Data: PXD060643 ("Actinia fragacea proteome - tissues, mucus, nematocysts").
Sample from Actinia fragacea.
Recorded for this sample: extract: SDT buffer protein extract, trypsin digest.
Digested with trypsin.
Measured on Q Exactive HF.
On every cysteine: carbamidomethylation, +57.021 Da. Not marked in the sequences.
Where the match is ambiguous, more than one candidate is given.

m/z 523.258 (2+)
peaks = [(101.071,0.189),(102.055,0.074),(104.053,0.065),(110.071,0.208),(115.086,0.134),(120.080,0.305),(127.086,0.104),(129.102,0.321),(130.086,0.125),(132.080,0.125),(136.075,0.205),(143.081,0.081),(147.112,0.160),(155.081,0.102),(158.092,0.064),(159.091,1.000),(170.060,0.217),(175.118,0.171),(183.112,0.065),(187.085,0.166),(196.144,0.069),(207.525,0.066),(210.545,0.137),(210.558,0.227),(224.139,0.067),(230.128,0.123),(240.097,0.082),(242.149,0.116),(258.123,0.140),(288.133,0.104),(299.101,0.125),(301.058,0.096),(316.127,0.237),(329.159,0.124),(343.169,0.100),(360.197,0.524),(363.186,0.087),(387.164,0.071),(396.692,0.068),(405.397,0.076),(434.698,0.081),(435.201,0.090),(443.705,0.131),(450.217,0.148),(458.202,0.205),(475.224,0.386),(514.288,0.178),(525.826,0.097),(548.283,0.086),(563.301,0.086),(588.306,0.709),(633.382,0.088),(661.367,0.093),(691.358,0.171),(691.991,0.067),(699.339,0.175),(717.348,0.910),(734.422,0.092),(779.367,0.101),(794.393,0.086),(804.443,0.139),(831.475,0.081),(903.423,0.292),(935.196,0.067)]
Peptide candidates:
* AAWEIDQGR, probability 0.99
Calculated monoisotopic mass: 1044.4989 Da | Matched intensity: 54% | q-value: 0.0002 | Observed mass: 1044.501 Da
Annotated peaks:
immonium W 159.091
y6 717.348
y5 588.306
y3 360.197
y4 475.224
y7 903.423
WE internal 316.127
b4 458.202
immonium Q 101.071
y6-18 699.339
y1 175.118
AW internal 258.123
a2 115.086
y7-17^2+ 443.705
b3 329.159
AW-28 internal 230.128
WE-28 internal 288.133
y3-17 343.169
b2 143.081
immonium E 102.055
AWE internal 387.164
y1-17 158.092